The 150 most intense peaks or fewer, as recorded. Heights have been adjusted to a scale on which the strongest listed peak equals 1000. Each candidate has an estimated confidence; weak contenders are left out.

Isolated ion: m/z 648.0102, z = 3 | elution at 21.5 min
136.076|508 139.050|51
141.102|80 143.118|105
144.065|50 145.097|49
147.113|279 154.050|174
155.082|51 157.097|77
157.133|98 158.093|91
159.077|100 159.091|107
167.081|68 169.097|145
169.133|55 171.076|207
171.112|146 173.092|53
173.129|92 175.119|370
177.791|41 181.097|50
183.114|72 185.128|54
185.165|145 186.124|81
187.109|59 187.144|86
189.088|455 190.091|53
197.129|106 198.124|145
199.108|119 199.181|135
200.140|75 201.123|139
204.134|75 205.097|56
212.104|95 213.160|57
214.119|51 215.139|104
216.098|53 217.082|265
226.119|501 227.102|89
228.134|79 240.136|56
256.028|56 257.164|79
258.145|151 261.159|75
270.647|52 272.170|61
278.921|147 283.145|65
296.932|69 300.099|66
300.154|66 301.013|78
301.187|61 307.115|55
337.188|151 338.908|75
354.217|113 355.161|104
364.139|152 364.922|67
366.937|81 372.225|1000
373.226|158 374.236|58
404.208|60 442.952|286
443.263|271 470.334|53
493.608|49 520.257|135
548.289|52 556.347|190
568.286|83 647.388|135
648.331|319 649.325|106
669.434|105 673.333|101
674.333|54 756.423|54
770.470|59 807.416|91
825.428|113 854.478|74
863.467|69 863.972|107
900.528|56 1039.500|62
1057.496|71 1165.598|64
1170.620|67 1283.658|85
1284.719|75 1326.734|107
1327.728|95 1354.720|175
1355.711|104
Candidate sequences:
- SEPANREIGSMTILAPQK (confidence 90%)
Error: +5.0 ppm
Intensity explained: 28%
Backbone bonds with an ion: 7 of 17
Protein match: Probable cytosol aminopeptidase (pepA, A0A0K2G6Y2)
Position in protein: 149-166
Residues whose order the peaks leave open: S1-E2, P3-M11, P16-Q17
Annotated peaks:
mz,ion
147.113,y1
189.088,a2
190.091,a2 13C
217.082,b2
257.164,y2-H2O
258.145,y2-NH3
300.154,int EIG
354.217,y3-H2O
372.225,y3
373.226,y3 13C
443.263,y4
556.347,y5
568.286,int PANRE
669.434,y6
770.470,y7
825.428,b16-H2O++
863.467,y16++
863.972,y16++ 13C

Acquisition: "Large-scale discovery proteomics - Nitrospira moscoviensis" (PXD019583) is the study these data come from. Organism(s): Nitrospira moscoviensis. Recorded for this sample: strain: M-1; genome: NZ_CP011801.1; material: cells; medium: NOB mineral salts medium with nitrite; setting: membrane bioreactor, steady state; extract: membrane protein fraction (DDM solubilised). Enzymatic digestion was performed using trypsin. For these measurements the instrument was Q Exactive.